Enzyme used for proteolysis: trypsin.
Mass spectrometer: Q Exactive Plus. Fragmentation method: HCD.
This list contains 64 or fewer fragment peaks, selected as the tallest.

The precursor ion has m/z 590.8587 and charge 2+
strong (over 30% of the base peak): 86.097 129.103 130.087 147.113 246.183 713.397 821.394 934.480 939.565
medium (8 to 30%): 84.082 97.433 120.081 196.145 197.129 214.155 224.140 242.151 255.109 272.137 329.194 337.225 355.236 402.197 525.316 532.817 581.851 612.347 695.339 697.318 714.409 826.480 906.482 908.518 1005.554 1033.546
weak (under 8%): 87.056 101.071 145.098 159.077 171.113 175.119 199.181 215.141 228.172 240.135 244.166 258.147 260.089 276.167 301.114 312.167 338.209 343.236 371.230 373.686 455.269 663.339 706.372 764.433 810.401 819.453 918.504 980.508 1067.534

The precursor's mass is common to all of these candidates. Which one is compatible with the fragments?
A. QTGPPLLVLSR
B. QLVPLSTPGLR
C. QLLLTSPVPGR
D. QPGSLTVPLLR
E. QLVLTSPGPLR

C, namely QLLLTSPVPGR.

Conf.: 99%
What each peak is: imm. L/I at 86.097; a1 at 101.071; y1 at 175.119; a2 at 214.155; b2-H2O at 224.140; b2 at 242.151; y3-NH3 at 312.167; y3 at 329.194; b3-H2O at 337.225; b3-NH3 at 338.209; b3 at 355.236; y5 at 525.316; p-H2O++ at 581.851; y6 at 612.347; y7 at 713.397; y8 at 826.480; y9 at 939.565